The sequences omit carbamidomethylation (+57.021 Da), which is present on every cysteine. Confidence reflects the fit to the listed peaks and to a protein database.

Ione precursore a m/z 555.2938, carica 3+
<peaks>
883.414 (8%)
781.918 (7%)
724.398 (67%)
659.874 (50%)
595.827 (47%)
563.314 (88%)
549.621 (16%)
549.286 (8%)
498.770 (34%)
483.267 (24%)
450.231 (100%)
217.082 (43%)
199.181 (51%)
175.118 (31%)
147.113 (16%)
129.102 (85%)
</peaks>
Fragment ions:
- y1, 175.118
- y4, 450.231
- y5, 563.314
- y10^2, 595.827
- y11^2, 659.874
- y12^2, 724.398
- y12^3, 483.267
- y13^2, 781.918
- b2, 217.082
- prec-H2O^3, 549.286
- prec-NH3^3, 549.621
Possible peptides: {"TDEKQRETIITSSR": "confident, 99%"}
Bond coverage: 7 of 13 | From protein: Lipopolysaccharide export system protein LptC (lptC, Q88P97) | Position in protein: 125-138 | Precursor neutral mass: 1662.860 Da | Order taken from the database: Q5-I9, T11-S13

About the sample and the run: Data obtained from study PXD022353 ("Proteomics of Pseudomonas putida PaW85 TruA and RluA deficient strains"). The sample was sourced from Pseudomonas putida KT2440. Sample conditions: strain: PaW85 (KT2440 isogenic); material: whole cells; genotype: wild type; medium: M9 glucose + casamino acids; time: mid-log phase. Protein cleavage by trypsin. MS/MS acquired on LTQ Orbitrap XL.